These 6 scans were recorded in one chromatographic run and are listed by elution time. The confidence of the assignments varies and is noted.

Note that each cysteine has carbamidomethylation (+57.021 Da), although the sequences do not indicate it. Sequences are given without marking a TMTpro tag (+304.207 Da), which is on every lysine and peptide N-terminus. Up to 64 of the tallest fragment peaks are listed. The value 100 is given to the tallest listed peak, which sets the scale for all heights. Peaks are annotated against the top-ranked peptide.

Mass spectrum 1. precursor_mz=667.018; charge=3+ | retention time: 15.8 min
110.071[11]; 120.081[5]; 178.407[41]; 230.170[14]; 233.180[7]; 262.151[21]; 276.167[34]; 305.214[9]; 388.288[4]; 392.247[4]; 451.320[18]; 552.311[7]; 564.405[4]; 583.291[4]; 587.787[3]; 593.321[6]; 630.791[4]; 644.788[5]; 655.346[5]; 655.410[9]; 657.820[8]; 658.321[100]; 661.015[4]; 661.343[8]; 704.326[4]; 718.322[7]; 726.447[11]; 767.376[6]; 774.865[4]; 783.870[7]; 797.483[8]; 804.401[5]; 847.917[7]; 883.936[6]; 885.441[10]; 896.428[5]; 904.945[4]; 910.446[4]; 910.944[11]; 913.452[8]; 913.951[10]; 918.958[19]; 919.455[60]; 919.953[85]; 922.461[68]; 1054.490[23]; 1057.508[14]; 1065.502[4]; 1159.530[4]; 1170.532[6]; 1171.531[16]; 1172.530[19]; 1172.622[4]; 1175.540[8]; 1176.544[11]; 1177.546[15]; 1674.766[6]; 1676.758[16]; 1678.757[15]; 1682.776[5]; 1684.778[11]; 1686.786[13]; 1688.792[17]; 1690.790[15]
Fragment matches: 451.320 y1; 655.410 y3; 726.447 y4; 797.483 y5; 583.291 b2; 767.376 b4; 1065.502 b7; 774.865 b12^2+; 661.015 parent-H2O^3+; 661.343 parent-NH3^3+; 110.071 immonium H; 120.081 immonium F; 305.214 cleaved tag
Candidate: M(ox)MPSPNSHAAGFK (low, 45%); else MM(ox)PSPNSHAAGFK (low, 40%)
Same sequence; the site is what is uncertain.
Protein: Transcription factor 20 (TCF20, Q9UGU0); Organism: Homo sapiens

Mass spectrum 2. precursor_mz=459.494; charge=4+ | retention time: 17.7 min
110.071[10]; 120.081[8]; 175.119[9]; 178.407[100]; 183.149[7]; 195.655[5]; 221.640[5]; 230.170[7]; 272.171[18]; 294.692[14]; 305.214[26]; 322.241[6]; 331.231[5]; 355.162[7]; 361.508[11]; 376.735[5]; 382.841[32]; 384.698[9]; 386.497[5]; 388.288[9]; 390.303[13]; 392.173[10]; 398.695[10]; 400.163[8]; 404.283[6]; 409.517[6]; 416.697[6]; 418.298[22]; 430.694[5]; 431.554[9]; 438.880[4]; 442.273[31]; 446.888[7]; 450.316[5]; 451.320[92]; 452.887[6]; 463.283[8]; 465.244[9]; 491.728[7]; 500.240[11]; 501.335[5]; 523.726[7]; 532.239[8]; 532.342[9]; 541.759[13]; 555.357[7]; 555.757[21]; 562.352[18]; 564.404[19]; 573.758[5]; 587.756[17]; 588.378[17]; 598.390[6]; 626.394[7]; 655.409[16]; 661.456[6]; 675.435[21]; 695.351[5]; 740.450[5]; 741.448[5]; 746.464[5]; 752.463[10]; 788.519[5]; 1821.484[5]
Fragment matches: 451.320 y1; 564.404 y2; 661.456 y3; 331.231 y3^2+; 418.298 b1; 501.335 b2-CH4SO; 390.303 a1; 305.214 cleaved tag
Candidate: IM(ox)QEEGQPLK + a calcium ion in place of two protons (+37.947 Da) (site open) (low, 40%)

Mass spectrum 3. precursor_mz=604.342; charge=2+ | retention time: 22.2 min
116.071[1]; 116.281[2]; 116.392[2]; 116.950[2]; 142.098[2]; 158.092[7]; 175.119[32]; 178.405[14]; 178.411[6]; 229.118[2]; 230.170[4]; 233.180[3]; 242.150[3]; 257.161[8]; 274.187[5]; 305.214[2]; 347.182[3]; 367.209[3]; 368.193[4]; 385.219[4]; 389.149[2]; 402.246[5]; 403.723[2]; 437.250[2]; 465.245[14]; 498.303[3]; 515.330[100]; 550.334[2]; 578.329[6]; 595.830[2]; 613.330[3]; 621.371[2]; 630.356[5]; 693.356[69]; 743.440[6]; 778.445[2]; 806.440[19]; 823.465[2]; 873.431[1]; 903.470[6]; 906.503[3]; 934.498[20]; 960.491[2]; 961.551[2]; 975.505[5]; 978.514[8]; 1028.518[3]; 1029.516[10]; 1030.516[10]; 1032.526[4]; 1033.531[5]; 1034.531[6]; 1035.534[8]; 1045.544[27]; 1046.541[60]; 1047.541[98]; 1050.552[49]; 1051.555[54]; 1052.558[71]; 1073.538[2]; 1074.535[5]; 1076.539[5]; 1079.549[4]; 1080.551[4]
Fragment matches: 175.119 y1; 274.187 y2; 402.246 y3; 515.330 y4; 630.356 y5; 743.440 y6; 465.245 b1; 578.329 b2; 693.356 b3; 806.440 b4; 934.498 b5; 158.092 y1-NH3; 257.161 y2-NH3; 385.219 y3-NH3; 498.303 y4-NH3; 613.330 y5-NH3; 437.250 a1; 550.334 a2; 778.445 a4; 906.503 a5; 595.830 parent-NH3^2+; 305.214 cleaved tag
Candidate: CLDIQVR (very high, 99%)
Modified residues: only the fixed ones; Bond coverage: 6 of 6; Protein: Eukaryotic initiation factor 4A-III (EIF4A3, P38919); Organism: Homo sapiens; Peptide ends: one end was not made by the enzyme; Order not shown by the fragments: none

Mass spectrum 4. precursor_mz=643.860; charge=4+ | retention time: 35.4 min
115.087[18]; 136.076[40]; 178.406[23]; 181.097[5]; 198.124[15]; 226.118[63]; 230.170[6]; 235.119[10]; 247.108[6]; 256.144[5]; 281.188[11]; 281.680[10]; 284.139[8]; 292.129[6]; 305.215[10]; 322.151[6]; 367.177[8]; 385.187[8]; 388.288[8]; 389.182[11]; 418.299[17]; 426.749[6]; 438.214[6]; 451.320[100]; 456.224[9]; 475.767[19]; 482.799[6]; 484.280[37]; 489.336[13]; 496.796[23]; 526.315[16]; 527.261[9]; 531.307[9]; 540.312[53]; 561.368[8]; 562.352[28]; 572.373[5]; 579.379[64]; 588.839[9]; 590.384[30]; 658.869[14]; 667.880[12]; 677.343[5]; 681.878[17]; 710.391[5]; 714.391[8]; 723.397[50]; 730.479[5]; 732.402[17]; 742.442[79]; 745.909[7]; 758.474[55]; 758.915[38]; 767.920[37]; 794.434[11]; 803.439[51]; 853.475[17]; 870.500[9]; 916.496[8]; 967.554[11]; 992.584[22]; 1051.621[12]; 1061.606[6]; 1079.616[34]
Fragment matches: 451.320 y1; 579.379 y2; 742.442 y3; 870.500 y4; 967.554 y5; 484.280 y5^2+; 418.299 b1; 489.336 b2; 590.384 b3; 758.474 b5; 992.584 b7; 496.796 b7^2+; 1079.616 b8; 540.312 b8^2+; 588.839 b9^2+; 681.878 b10^2+; 732.402 b11^2+; 767.920 b12^2+; 803.439 b13^2+; 561.368 y2-H2O; 562.352 y2-NH3; 281.680 y2-NH3^2+; 853.475 y4-NH3; 475.767 y5-NH3^2+; 572.373 b3-H2O; 1061.606 b8-H2O; 531.307 b8-H2O^2+; 723.397 b11-H2O^2+; 758.915 b12-H2O^2+; 794.434 b13-H2O^2+; 730.479 a5; 1051.621 a8; 198.124 internal PQ-CO; 226.118 internal PQ; 235.119 internal PH; 256.144 internal PW-CO; 284.139 internal PW; 292.129 internal QY; 322.151 internal PHS; 367.177 internal PWT-H2O; 385.187 internal PWT; 389.182 internal PQY; 456.224 internal PWTA; 527.261 internal PWTAA; 136.076 immonium Y; 305.215 cleaved tag
Candidate: IATPAPHSPWTAAPQYQK (very high, 99%)
Modified residues: only the fixed ones; Bond coverage: 15 of 17; Protein: N-acetylglucosamine-6-sulfatase (GNS, P15586); Organism: Homo sapiens; Peptide ends: one end was not made by the enzyme; Order not shown by the fragments: P4-A5, P6-H7

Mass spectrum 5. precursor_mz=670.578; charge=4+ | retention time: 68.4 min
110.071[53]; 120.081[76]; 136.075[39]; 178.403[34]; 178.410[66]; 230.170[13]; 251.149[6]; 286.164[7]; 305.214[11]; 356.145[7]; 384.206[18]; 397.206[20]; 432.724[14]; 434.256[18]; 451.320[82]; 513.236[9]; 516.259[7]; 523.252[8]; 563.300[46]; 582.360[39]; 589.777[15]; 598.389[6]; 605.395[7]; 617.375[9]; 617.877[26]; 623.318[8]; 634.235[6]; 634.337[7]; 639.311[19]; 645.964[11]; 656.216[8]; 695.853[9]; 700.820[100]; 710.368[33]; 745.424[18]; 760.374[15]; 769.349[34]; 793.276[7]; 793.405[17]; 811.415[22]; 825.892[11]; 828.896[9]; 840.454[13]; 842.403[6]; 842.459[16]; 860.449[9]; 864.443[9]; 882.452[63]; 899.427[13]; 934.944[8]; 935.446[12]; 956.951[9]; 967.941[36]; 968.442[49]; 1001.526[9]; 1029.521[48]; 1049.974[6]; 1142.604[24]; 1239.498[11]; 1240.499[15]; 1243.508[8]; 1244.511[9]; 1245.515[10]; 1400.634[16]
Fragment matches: 451.320 y1; 582.360 y2; 745.424 y3; 860.449 y4; 1400.634 y8; 700.820 y8^2+; 769.349 y9^2+; 513.236 y9^3+; 825.892 y10^2+; 899.427 y11^2+; 934.944 y12^2+; 434.256 b1; 563.300 b2; 710.368 b3; 811.415 b4; 882.452 b5; 1029.521 b6; 1142.604 b7; 828.896 b11^2+; 967.941 b13^2+; 793.405 b4-H2O; 864.443 b5-H2O; 1001.526 a6; 251.149 internal LH; 656.216 internal PE(na)EYD; 110.071 immonium H; 120.081 immonium F; 136.075 immonium Y; 305.214 cleaved tag; 935.446 y12^2+ iso1; 968.442 b13^2+ iso1
Candidate: EEFTAFLHPEEYDYMK with a sodium ion in place of a proton (+21.982 Da) (unlocalised) (high, 90%)
Protein: Calumenin (CALU, O43852); Organism: Homo sapiens

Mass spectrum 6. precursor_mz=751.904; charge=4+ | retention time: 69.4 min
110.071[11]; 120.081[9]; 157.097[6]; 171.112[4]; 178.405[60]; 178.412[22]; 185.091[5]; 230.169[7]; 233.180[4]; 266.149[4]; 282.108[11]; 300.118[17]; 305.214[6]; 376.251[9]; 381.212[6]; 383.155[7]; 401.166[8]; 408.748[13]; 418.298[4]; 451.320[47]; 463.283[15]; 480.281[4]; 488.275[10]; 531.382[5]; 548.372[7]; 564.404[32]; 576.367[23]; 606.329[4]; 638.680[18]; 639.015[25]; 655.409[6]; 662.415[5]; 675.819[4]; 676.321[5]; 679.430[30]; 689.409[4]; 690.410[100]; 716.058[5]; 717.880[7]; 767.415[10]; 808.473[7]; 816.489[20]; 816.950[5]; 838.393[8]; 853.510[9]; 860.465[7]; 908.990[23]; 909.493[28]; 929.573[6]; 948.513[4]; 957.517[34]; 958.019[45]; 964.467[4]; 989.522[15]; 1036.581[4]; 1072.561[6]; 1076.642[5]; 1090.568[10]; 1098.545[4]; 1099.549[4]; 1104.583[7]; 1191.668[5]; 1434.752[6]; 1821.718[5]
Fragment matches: 451.320 y1; 564.404 y2; 679.430 y3; 816.489 y4; 408.748 y4^2+; 929.573 y5; 1076.642 y6; 1191.668 y7; 1434.752 y9; 717.880 y9^2+; 767.415 y10^2+; 816.950 y11^2+; 860.465 y12^2+; 908.990 y13^2+; 606.329 y13^3+; 957.517 y14^2+; 638.680 y14^3+; 376.251 b1; 463.283 b2; 576.367 b3; 690.410 b4; 989.522 b7; 1090.568 b8; 948.513 y14-H2O^2+; 1072.561 b8-H2O; 548.372 a3; 662.415 a4; 157.097 internal PS-CO; 185.091 internal PS; 282.108 internal PSD-H2O; 300.118 internal PSD; 381.212 internal PPSV; 401.166 internal PSDT; 480.281 internal PPSVV; 110.071 immonium H; 120.081 immonium F; 305.214 cleaved tag; 639.015 y14^3+ iso1; 909.493 y13^2+ iso1; 958.019 y14^2+ iso1
Candidate: ASLNPSDTPPSVVNEDFLHDLK picked at isotope +1 (very high, 99%)
Modified residues: only the fixed ones; Bond coverage: 18 of 21; Protein: Alkyldihydroxyacetonephosphate synthase, peroxisomal (AGPS, O00116); Organism: Homo sapiens; Order not shown by the fragments: P5-D7, N14-E15

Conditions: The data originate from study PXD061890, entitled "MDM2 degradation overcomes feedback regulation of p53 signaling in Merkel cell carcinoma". The material is from Homo sapiens. Cleavage enzyme: trypsin. Measured on Orbitrap Fusion Lumos (HCD).